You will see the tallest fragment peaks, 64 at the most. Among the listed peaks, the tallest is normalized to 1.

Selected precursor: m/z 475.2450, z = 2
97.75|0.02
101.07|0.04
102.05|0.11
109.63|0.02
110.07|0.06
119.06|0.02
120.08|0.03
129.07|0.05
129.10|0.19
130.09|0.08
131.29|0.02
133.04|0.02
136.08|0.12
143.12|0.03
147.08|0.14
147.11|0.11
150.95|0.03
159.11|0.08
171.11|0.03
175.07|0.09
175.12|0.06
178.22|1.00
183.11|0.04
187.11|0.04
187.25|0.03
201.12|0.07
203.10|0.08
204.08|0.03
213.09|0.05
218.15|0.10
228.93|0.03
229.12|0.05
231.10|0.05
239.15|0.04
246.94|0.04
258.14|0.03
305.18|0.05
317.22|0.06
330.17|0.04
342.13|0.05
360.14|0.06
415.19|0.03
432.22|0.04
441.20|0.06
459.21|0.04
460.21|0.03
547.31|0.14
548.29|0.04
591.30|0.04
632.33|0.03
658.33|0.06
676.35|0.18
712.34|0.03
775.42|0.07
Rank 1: SSVETEVAK
Probability: 0.99
Modified residues: none
Calculated monoisotopic mass: 948.4764 Da
Precursor error: -1.0 ppm
Matched intensity: 39%
Bonds covered: 6 of 8
Order not shown by the fragments: T5-E6
Annotated peaks: 102.05 [E immonium], 129.10 [y(1)-H2O], 130.09 [y(1)-NH3], 147.08 [a(2)], 147.11 [y(1)], 175.07 [b(2)], 201.12 [y(2)-NH3], 218.15 [y(2)], 317.22 [y(3)], 330.17 [y(6)-NH3²⁺], 342.13 [internal ETE-H2O], 360.14 [internal ETE], 459.21 [internal VETE], 547.31 [y(5)], 658.33 [y(6)-H2O], 676.35 [y(6)], 775.42 [y(7)]

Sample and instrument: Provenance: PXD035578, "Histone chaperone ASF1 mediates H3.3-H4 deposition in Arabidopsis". Organism(s): Arabidopsis thaliana. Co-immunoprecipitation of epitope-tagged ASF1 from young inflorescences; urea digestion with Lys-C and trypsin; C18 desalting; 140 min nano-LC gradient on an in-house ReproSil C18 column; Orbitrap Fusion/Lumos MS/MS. Recorded for this sample: strain: Col-0; method: IP-MS, 140 min gradient, Orbitrap. The protease here was trypsin. Precursor fragmentation: HCD.